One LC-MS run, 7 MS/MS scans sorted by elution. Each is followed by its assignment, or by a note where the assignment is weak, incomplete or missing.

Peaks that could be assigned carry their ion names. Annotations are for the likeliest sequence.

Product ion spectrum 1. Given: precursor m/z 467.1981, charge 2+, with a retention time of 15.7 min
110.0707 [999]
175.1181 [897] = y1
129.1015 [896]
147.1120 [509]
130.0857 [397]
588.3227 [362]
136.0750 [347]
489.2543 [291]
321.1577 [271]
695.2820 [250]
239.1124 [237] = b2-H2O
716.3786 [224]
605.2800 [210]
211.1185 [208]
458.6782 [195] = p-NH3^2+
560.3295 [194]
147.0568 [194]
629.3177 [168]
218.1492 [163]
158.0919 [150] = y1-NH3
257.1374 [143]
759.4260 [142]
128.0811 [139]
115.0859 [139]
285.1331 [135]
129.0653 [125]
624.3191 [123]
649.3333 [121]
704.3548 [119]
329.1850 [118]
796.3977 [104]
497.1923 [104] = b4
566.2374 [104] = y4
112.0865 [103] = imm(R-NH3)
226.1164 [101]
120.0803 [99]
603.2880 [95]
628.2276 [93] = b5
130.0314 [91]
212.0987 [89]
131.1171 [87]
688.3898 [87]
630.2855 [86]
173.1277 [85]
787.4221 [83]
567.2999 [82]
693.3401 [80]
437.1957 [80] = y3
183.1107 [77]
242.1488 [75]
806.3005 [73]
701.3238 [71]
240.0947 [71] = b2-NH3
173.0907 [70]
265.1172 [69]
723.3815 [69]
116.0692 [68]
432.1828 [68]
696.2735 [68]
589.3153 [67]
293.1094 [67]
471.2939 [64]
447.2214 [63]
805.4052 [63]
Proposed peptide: QQE[-18.0106]EMMR 80%

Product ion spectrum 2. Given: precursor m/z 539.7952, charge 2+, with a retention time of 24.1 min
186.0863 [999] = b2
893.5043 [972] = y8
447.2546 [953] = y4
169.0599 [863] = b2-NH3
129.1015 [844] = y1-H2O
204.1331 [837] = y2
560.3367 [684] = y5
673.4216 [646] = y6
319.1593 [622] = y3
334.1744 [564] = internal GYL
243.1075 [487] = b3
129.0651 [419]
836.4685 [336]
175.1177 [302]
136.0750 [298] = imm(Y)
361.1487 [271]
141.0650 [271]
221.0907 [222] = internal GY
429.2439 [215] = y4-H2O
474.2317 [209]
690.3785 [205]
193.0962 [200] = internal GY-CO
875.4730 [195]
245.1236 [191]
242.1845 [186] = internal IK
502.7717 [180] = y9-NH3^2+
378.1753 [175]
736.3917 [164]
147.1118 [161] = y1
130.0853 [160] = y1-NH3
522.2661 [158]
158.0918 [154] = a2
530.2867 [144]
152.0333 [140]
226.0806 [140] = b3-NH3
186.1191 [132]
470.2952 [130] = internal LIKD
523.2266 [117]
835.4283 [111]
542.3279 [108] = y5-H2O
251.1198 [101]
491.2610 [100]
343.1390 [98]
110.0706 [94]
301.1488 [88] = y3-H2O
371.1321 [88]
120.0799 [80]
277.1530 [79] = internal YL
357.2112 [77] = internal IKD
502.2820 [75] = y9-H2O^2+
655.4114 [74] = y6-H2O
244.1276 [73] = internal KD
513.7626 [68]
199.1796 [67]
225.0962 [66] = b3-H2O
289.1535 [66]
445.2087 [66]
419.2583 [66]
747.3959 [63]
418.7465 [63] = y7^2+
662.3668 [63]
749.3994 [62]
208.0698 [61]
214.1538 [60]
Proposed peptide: GQGYLIKDGK 99%

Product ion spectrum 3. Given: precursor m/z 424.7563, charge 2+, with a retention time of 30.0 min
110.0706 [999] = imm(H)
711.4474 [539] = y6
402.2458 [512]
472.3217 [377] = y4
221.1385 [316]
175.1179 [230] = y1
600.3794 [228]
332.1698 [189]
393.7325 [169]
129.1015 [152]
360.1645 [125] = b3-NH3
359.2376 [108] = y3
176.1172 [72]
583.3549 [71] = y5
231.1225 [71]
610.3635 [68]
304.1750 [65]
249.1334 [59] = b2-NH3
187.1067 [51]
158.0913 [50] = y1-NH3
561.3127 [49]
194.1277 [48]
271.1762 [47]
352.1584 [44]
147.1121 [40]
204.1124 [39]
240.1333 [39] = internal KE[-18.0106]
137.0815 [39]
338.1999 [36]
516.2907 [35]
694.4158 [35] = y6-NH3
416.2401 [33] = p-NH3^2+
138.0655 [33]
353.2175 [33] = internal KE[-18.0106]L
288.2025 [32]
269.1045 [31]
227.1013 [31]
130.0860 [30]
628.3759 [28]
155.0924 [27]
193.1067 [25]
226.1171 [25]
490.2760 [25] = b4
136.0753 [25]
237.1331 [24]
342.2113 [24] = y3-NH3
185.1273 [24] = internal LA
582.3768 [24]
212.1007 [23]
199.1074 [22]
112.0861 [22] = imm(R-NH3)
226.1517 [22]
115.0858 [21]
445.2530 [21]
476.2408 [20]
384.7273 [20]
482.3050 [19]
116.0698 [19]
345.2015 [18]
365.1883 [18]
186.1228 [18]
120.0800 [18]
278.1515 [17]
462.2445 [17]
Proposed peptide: HKE[-18.0106]LLAR 60%; HKE[-18.0106]LALR 25%
These differ by one swap of neighbours.

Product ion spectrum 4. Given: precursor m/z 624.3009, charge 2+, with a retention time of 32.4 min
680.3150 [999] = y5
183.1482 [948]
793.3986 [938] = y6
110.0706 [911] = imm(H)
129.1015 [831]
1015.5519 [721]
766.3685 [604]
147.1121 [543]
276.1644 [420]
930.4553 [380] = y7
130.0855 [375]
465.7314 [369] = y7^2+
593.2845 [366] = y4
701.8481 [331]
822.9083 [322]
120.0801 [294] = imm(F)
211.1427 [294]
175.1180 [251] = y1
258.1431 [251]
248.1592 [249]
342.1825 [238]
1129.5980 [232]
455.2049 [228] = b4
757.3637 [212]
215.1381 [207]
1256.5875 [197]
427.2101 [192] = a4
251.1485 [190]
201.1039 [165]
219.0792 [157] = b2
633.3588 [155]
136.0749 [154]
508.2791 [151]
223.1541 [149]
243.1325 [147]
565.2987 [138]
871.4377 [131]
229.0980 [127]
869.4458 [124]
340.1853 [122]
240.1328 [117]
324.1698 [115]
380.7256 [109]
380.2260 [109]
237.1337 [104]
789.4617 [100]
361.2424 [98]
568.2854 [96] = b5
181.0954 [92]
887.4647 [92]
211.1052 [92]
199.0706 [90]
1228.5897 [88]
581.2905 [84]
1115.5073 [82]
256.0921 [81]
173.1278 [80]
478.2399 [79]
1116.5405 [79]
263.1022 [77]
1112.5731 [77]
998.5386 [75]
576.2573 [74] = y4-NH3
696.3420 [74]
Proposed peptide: MSVHLSPC[+71.0371]FR 90%

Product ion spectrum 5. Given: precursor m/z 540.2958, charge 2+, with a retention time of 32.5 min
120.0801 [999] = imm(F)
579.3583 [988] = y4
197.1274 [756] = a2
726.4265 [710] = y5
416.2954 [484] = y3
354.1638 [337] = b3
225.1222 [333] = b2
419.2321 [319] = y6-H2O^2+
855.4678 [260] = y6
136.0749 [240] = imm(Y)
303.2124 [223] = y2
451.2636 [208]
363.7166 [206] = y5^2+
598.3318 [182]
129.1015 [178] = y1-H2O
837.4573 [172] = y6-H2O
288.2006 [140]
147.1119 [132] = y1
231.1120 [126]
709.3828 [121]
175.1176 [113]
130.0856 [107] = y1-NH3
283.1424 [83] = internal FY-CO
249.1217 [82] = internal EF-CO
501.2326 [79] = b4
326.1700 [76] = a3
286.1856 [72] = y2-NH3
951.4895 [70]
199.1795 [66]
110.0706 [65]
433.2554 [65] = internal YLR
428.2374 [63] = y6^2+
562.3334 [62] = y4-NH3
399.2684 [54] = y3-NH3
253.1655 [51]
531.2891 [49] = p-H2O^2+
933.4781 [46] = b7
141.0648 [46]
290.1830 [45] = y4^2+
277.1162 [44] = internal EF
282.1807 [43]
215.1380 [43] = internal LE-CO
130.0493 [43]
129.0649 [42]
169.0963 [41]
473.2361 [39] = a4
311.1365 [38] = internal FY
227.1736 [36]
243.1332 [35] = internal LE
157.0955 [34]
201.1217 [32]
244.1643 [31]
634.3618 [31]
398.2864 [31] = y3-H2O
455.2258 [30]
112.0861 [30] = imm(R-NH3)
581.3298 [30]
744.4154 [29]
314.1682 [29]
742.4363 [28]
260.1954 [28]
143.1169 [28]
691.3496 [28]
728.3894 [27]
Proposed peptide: E[-18.0106]LEFYLRK 45%; ELE[-18.0106]FYLRK 40%
The site of the modification is ambiguous.

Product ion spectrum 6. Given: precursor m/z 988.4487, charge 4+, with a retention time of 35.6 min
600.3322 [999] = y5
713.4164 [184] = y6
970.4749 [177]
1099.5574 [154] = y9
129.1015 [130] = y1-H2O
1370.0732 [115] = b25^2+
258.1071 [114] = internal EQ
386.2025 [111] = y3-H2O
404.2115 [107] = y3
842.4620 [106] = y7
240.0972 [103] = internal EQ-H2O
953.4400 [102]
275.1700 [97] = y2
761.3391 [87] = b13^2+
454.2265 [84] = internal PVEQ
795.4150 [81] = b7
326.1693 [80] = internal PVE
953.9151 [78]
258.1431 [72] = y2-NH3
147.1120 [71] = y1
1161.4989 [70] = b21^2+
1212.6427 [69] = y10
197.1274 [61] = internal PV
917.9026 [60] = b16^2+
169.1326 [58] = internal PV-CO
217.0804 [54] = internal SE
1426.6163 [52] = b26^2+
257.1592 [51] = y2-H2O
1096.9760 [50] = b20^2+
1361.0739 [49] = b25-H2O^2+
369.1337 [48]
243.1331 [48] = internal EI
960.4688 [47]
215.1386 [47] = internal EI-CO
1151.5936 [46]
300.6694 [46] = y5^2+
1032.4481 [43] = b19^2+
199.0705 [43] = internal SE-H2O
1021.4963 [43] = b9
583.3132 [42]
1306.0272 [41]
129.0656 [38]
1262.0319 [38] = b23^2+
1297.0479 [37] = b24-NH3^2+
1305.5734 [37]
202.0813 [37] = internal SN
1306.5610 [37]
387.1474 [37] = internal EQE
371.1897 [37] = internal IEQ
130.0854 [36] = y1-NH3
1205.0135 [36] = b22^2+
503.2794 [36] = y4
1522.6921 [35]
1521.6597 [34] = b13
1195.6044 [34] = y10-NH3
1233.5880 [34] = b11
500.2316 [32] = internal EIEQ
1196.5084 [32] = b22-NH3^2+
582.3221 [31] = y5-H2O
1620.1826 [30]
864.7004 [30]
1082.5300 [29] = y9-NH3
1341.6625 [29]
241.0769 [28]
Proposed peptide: LKN[+0.9840]GFPHPEPDC[+71.0371]NPSEAASEESNSEIEQEIPVEQK 80%

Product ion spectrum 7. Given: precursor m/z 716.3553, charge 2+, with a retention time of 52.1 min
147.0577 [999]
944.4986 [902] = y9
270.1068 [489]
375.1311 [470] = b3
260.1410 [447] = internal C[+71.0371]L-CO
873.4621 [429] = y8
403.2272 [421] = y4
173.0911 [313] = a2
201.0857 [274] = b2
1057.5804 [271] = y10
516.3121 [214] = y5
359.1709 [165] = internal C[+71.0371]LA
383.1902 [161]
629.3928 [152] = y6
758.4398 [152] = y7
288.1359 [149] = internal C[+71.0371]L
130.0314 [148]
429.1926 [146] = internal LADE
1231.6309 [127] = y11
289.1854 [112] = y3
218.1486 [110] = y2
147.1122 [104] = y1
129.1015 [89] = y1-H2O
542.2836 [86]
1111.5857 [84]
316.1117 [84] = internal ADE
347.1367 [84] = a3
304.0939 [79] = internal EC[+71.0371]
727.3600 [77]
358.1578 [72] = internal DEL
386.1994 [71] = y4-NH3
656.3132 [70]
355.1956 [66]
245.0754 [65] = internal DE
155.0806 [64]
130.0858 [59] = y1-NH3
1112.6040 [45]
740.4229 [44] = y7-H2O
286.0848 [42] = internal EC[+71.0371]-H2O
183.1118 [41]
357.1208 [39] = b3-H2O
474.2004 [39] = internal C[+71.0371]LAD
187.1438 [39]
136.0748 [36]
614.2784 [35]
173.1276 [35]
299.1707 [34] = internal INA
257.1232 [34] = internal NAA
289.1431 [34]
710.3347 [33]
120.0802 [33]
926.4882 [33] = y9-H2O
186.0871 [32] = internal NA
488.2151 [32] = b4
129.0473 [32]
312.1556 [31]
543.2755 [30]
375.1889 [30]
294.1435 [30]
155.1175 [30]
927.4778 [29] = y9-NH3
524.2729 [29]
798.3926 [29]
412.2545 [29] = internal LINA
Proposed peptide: AEC[+71.0371]LADELINAAK 90%

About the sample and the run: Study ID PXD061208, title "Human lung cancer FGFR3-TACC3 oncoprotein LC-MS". The sample analysed here came from Homo sapiens. The study looks for interaction partners that may mediate oncogenesis driven by the FGFR3-TACC3 fusion in lung cancer. FLAG immunoprecipitates from A549 cells expressing FGFR3 or one of two FGFR3-TACC3 fusion variants (FTS, FTL) were analysed by label-free quantitative proteomics. The sample: strain: A549; material: cell lysate immunoprecipitate; extract: anti-FLAG immunoprecipitation. Proteolysis was carried out with trypsin. Spectra from Orbitrap Exploris 480, fragmentation method HCD.